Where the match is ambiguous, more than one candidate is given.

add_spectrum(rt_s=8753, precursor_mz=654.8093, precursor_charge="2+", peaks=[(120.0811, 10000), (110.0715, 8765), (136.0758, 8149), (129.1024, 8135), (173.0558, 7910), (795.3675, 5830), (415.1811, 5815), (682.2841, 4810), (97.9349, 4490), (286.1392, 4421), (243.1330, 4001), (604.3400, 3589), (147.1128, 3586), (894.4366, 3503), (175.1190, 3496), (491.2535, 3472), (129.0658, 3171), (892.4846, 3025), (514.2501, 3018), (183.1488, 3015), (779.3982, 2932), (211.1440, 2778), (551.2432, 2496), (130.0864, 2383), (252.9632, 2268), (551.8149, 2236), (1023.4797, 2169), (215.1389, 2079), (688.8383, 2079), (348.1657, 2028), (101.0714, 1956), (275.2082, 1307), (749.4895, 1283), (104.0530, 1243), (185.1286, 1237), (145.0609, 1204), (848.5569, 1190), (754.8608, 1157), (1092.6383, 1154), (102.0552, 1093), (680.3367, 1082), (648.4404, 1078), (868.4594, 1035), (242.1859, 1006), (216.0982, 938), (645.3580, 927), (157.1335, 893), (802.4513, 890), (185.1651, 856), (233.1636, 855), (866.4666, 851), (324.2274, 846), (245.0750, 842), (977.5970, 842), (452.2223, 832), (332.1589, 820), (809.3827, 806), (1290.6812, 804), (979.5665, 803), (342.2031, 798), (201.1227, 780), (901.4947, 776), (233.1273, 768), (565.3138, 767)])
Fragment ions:
m/z 102.0552: immonium E
m/z 104.0530: immonium M
m/z 145.0609: a1
m/z 173.0558: b1
m/z 175.1190: y1
m/z 286.1392: b2
m/z 342.2031: LEV internal
m/z 415.1811: b3
m/z 514.2501: b4
m/z 551.2432: y4
m/z 682.2841: y5
m/z 795.3675: y6
m/z 894.4366: y7
m/z 1023.4797: y8
Match: (+43.01)-ELEVLMMMNR, probability 90%
Mods: carbamylation on the N-terminus
Chemical formula: C53H93N15O17S3
Precursor error: +0.3 ppm
From protein: 60S ribosomal protein L32 (NEMVEDRAFT_v1g240738, A7RU93)
Protein's organism: Nematostella vectensis
Observed mass: 1307.604 Da
Residues the ladder does not order: M7-N9

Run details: This sample is of Nematostella vectensis origin. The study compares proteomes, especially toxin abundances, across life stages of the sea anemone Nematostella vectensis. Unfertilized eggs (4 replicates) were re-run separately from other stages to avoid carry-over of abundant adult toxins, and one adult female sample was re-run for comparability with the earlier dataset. Proteolysis was carried out with trypsin. Run on Q Exactive, fragmented with HCD.